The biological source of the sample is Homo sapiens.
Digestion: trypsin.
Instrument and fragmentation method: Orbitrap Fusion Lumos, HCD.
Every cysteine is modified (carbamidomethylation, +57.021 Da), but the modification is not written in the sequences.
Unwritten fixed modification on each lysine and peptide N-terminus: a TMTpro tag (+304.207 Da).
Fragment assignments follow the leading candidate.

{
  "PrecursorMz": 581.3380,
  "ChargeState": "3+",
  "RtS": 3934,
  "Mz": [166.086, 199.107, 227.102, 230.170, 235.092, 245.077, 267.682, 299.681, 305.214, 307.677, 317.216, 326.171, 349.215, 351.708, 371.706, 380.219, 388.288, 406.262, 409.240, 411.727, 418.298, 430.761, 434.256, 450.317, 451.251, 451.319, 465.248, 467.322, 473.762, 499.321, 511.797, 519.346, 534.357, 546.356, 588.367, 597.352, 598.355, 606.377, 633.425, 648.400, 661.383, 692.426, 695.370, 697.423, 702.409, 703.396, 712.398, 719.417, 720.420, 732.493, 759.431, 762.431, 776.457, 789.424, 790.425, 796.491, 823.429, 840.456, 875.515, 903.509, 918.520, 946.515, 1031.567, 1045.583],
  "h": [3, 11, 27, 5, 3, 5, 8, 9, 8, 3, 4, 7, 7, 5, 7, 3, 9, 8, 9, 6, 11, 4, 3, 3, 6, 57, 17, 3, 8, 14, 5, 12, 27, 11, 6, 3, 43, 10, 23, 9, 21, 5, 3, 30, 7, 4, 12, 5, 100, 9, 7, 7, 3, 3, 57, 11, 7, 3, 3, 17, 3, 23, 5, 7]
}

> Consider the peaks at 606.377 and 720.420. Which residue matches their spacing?
With a residue mass of 114.043, asparagine (N) matches the gap of 114.043.

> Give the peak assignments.
199.107 -> internal PE-CO | 227.102 -> internal PE | 267.682 -> y2-CH4SO++ | 299.681 -> y2++ | 305.214 -> intact tag | 317.216 -> y3-CH4SO++ | 326.171 -> internal PEV | 349.215 -> y3++ | 406.262 -> b1 | 451.319 -> y1 | 511.797 -> y6++ | 519.346 -> b2 | 534.357 -> y2-CH4SO | 588.367 -> b3-H2O | 598.355 -> y2 | 606.377 -> b3 | 633.425 -> y3-CH4SO | 692.426 -> a4 | 697.423 -> y3 | 702.409 -> b4-H2O | 703.396 -> b4-NH3 | 720.420 -> b4 | 732.493 -> y4-CH4SO | 796.491 -> y4 | 918.520 -> a6 | 946.515 -> b6 | 1045.583 -> b7

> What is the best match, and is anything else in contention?
1. TISNPEVVM[Oxidation]K: 0.99

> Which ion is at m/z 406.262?
The identity of the m/z 406.262 peak is b1: the first residue (T), charge 1+.